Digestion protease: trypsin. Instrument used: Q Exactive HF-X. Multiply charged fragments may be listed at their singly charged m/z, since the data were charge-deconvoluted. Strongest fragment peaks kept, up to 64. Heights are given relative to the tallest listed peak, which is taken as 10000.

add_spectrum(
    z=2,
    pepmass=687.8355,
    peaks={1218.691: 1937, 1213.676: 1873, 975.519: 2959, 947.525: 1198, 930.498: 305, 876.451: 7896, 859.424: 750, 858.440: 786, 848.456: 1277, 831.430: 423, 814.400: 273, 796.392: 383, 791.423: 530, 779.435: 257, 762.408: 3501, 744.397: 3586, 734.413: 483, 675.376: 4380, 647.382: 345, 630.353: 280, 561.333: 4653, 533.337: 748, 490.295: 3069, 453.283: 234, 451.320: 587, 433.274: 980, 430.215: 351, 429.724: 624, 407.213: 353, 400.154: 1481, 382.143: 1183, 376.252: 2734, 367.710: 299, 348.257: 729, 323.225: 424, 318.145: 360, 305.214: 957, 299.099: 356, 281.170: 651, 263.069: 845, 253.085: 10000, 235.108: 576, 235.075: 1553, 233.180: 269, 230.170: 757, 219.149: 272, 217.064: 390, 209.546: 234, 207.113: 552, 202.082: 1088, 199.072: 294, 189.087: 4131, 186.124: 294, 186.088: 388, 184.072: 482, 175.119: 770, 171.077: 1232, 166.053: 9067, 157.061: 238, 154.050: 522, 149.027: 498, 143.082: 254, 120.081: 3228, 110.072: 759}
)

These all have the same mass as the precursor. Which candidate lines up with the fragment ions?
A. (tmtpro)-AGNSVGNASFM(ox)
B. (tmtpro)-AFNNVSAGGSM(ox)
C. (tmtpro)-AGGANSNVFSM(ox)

Choice C ((tmtpro)-AGGANSNVFSM(ox)).

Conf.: 0.99
Assignments: imm F 120.081, y1 166.053, internal NS-H2O 184.072, internal AN 186.088, y2-CH4SO 189.087, internal NS 202.082, internal FS-CO 207.113, y2-H2O 235.075, internal FS 235.108, y2 253.085, whole tag 305.214, a1 348.257, b1 376.252, y3-H2O 382.143, y3 400.154, b2 433.274, b3 490.295, a4 533.337, b4 561.333, a5 647.382, b5 675.376, a6 734.413, b6-H2O 744.397, b6 762.408, a7 848.456, b7-H2O 858.440, b7-NH3 859.424, b7 876.451, a8 947.525, b8 975.519